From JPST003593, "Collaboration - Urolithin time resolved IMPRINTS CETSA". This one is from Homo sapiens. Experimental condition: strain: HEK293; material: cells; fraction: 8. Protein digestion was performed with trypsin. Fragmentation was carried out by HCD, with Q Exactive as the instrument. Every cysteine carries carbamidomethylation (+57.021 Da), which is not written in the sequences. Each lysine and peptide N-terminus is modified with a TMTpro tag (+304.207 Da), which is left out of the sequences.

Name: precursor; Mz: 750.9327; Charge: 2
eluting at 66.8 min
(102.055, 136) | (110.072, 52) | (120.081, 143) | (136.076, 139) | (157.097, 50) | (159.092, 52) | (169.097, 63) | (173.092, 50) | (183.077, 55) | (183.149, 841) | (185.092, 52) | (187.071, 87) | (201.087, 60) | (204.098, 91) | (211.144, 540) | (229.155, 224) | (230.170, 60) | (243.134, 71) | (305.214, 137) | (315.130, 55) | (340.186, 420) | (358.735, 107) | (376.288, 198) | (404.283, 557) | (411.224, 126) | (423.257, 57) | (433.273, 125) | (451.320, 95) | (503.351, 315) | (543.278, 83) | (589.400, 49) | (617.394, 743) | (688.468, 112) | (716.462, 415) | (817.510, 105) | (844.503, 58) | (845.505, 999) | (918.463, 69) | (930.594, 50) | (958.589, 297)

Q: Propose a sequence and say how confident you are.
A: VVNVELPIEAN
P(correct): 0.99

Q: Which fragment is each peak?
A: 204.098 (y2 +AN), 543.278 (y5 +PIE), 404.283 (b1 +V), 503.351 (b2 +V), 617.394 (b3 +N), 716.462 (b4 +V), 845.505 (b5 +E), 958.589 (b6 +L), 187.071 (y2-NH3), 315.130 (y3-H2O), 376.288 (a1), 589.400 (a3), 688.468 (a4), 817.510 (a5), 930.594 (a6), 173.092 (int EA-CO), 183.077 (int EA-H2O), 183.149 (int LP-CO), 201.087 (int EA), 211.144 (int LP), 243.134 (int EL), 340.186 (int ELP), 411.224 (int PIEA), 102.055 (E immonium), 305.214 (intact tag)

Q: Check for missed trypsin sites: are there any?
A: No.

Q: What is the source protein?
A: Heat shock protein 105 kDa (HSPH1, Q92598), residues 591 to 601.